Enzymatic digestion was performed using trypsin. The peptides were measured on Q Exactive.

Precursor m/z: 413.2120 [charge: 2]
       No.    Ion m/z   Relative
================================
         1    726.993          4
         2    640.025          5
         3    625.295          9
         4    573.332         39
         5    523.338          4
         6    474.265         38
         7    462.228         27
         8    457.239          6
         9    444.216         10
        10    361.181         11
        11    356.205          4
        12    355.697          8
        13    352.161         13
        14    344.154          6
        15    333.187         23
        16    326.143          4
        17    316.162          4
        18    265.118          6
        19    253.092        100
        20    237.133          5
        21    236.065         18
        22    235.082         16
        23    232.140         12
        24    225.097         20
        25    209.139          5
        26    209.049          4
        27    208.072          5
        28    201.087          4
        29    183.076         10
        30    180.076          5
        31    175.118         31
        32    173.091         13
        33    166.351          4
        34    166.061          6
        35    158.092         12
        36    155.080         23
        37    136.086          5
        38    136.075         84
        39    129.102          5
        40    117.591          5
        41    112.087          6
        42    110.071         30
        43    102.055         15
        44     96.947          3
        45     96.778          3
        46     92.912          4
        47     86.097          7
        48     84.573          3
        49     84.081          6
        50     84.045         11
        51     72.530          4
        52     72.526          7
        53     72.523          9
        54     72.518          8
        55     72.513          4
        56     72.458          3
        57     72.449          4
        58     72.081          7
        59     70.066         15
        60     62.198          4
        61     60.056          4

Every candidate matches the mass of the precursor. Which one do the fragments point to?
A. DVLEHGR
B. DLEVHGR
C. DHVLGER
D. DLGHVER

Option C: DHVLGER.

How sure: 99%
Ion assignments:
- 175.118: y1
- 361.181: y3
- 474.265: y4
- 573.332: y5
- 355.697: y6^2
- 253.092: b2
- 352.161: b3
- 158.092: y1-17
- 344.154: y3-17
- 457.239: y4-17
- 235.082: b2-18
- 225.097: a2
- 209.139: HV-28 internal
- 237.133: HV internal
- 72.081: V immonium
- 84.045: E-18 immonium
- 86.097: L/I immonium
- 102.055: E immonium
- 110.071: H immonium
- 112.087: R-17 immonium